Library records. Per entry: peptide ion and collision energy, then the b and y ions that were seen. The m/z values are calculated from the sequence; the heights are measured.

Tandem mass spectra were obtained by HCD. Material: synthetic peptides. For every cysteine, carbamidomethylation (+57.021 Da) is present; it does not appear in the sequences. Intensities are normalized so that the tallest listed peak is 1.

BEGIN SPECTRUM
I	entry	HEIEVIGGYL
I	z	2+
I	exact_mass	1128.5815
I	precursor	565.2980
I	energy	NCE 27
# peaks
132.10  0.315 (y1+)
267.11  0.059 (b2+)
295.17  0.276 (y2+)
352.19  0.030 (y3+)
361.20  0.080 (b6++)
380.19  0.039 (b3+)
389.71  0.188 (b7++)
409.21  0.048 (y4+)
418.22  0.065 (b8++)
509.24  0.098 (b4+)
522.29  0.052 (y5+)
608.30  0.428 (b5+)
721.39  0.284 (b6+)
778.41  0.120 (b7+)
835.43  1.000 (b8+)
998.49  0.282 (b9+)
END SPECTRUM

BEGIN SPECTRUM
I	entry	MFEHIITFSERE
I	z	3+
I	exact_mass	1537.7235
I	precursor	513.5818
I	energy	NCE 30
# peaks
148.06  0.482 (y1+)
279.12  0.062 (b2+)
304.16  0.079 (y2+)
433.20  0.096 (y3+)
520.24  0.857 (y4+)
545.22  0.358 (b4+)
566.29  0.299 (y9++)
630.81  0.182 (y10++)
658.30  0.345 (b5+)
667.30  0.659 (y5+)
704.35  0.388 (y11++)
768.35  1.000 (y6+)
771.39  0.165 (b6+)
881.44  0.446 (y7+)
994.52  0.182 (y8+)
END SPECTRUM

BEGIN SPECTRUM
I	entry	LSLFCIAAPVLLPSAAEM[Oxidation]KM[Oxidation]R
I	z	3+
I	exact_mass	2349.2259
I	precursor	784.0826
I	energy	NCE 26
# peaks
175.12  0.066 (y1+)
201.12  0.165 (b2+)
314.21  0.109 (b3+)
461.28  0.125 (b4+)
526.75  0.132 (y9++)
583.29  0.057 (y10++)
621.31  0.107 (b5+)
689.37  0.046 (y12++)
734.39  0.068 (b6+)
737.89  0.568 (y13++)
773.41  0.473 (y14++)
805.43  0.082 (b7+)
808.93  1.000 (y15++)
865.47  0.489 (y16++)
876.46  0.049 (b8+)
945.49  0.541 (y17++)
973.52  0.052 (b9+)
1019.02  0.211 (y18++)
1052.49  0.362 (y9+)
1075.56  0.061 (y19++)
1165.57  0.070 (y10+)
END SPECTRUM